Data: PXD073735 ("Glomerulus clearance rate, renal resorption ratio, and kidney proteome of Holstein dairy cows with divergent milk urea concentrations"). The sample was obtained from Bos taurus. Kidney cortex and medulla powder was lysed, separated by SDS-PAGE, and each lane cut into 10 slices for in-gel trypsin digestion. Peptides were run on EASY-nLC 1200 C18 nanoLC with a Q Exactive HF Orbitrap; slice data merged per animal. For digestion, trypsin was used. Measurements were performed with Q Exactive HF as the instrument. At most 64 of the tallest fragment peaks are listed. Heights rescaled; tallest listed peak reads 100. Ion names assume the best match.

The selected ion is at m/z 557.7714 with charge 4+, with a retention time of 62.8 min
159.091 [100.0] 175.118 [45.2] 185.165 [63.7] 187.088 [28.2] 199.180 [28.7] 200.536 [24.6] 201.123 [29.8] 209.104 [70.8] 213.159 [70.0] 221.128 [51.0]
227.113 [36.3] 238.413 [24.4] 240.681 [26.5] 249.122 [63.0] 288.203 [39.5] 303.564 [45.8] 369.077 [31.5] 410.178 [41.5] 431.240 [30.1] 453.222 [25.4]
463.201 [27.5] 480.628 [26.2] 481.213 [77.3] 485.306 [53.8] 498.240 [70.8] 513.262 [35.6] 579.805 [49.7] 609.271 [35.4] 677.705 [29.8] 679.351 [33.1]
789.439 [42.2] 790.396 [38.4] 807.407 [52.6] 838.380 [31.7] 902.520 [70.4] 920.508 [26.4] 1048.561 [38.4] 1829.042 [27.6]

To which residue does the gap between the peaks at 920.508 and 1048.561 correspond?
The gap amounts to 128.053; the matching residue is glutamine (Q) at residue mass 128.059.

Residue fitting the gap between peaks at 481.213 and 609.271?
The separation is 128.058, consistent with glutamine (Q) at residue mass 128.059.

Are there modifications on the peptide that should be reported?
No.

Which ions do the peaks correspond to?
159.091 immonium W, 209.104 b2, 410.178 b4, 431.240 y3, 453.222 a5, 463.201 b5-H2O, 481.213 b5, 579.805 y9-H2O^2, 609.271 b6, 679.351 y5, 790.396 y6-NH3, 807.407 y6, 920.508 y7, 1048.561 y8

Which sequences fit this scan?
AHSNAQADAWQQIQTFFHK
Est. probability: 99%